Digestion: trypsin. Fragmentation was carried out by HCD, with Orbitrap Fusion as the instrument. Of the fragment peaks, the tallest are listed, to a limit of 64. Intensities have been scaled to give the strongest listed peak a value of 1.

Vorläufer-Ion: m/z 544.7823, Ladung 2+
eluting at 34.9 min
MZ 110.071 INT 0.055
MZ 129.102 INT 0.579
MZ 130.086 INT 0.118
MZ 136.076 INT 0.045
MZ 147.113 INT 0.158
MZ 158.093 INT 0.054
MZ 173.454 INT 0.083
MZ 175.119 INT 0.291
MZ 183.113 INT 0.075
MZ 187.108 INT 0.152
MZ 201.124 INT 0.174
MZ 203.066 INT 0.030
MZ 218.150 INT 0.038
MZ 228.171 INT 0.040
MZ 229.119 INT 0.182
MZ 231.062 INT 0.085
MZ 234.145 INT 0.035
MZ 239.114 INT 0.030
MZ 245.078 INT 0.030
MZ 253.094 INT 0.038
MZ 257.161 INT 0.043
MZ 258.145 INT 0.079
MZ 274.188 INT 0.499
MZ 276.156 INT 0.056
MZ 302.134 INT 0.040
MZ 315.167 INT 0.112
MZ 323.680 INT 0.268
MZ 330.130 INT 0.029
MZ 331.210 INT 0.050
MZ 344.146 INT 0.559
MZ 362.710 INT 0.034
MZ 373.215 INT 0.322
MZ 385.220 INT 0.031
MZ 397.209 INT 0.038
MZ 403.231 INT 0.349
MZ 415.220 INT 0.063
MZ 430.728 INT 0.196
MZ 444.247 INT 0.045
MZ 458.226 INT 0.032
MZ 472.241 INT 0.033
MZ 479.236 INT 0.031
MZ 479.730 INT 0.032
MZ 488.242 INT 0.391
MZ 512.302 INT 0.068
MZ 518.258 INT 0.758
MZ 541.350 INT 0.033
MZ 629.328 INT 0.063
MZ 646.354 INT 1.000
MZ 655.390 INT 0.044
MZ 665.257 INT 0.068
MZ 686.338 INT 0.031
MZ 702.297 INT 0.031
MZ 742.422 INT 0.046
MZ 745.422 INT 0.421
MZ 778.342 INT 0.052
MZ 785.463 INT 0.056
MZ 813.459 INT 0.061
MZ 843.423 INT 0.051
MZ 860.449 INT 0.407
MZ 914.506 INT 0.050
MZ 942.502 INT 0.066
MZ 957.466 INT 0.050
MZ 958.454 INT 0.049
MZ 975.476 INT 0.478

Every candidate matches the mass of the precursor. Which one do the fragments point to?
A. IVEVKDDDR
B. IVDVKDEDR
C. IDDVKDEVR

(C)

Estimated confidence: secure, 99%
Peaks accounted for:
175.119	y_1
274.188	y_2
403.231	y_3
518.258	y_4
646.354	y_5
323.680	y_5++
745.422	y_6
373.215	y_6++
860.449	y_7
430.728	y_7++
975.476	y_8
488.242	y_8++
229.119	b_2
344.146	b_3
686.338	b_6
158.093	y_1-NH3
257.161	y_2-NH3
385.220	y_3-H2O
629.328	y_5-NH3
315.167	y_5-NH3++
843.423	y_7-NH3
957.466	y_8-H2O
958.454	y_8-NH3
479.236	y_8-H2O++
479.730	y_8-NH3++
201.124	a_2
203.066	DD-CO internal
228.171	VK internal
231.062	DD internal
245.078	DE internal
330.130	DDV internal
458.226	DDVK internal
472.241	VKDE internal